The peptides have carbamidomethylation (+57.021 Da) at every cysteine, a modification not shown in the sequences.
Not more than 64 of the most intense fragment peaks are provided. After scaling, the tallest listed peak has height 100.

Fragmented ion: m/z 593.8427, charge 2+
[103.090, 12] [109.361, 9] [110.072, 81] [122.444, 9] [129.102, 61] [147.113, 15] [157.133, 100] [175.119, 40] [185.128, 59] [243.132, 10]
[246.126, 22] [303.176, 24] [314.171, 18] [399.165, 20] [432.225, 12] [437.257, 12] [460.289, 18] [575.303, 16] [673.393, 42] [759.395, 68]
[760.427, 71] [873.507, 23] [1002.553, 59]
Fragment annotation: y1 +R 175.12, y2 +Q 303.18, y3 +E 432.23, y5 +LK 673.39, y6 +S 760.43, y7 +L 873.51, y7^2 437.26, y8 +E 1002.55, b2 +AI 185.13, b3 +E 314.17, a2 157.13, internal IE 243.13
Call: AIELSLKEQR
Confidence: almost certain
Runners-up: none close
PTMs: none | Formula: C51H91N15O17 | Calculated monoisotopic mass: 1185.6717 Da | Precursor mass error: -0.7 ppm | From protein: Signal transducing adapter molecule 1 (STAM, Q92783) | Taxon: Homo sapiens | Stretches of unproven order: A1-I2, L6-K7

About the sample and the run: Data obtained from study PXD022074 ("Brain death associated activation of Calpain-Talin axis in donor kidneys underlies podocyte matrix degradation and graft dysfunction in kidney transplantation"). The sample was obtained from Homo sapiens. Conditions of this sample: run type: fraction series; material: kidney cortex biopsy, pooled; fraction: gel slice 11. Digestion: trypsin. Recorded on Q Exactive HF.